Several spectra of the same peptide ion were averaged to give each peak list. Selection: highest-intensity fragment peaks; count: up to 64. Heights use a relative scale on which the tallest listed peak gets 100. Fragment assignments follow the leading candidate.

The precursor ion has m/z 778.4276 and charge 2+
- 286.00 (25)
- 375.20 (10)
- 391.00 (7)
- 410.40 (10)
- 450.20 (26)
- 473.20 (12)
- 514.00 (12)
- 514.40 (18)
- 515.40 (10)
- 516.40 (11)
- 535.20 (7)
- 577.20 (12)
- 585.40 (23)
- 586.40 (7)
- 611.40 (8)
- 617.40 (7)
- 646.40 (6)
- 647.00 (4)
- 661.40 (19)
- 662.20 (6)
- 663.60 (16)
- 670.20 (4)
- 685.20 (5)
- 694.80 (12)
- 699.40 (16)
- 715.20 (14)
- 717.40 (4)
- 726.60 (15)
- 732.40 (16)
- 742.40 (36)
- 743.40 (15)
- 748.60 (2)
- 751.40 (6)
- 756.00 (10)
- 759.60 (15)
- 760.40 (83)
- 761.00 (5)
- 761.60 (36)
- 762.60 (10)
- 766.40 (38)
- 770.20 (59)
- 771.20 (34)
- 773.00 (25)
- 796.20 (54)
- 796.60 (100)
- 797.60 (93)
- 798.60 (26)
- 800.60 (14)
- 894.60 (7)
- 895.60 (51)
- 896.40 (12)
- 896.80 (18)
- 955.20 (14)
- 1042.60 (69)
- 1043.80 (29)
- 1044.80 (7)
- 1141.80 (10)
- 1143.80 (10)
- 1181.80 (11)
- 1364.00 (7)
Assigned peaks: 286.00 = b3, 375.20 = y3, 514.40 = b5, 585.40 = y5, 586.40 = y5 isotope, 661.40 = b6, 699.40 = y6, 732.40 = a7, 742.40 = b7-H2O, 743.40 = b7-H2O isotope, 760.40 = b7, 796.60 = y7, 895.60 = y8, 896.40 = y8 isotope, 1042.60 = y9, 1141.80 = y10, 1181.80 = b11
Sequences that fit:
1. DGLEVFVPNPLSIR | 99%
Modifications: none
Matched intensity: 42%
Bonds covered: 8 of 13

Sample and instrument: Material from Danio rerio was analysed. Note that fragmentation was by CID. Fragment m/z values are accurate only to about 0.5.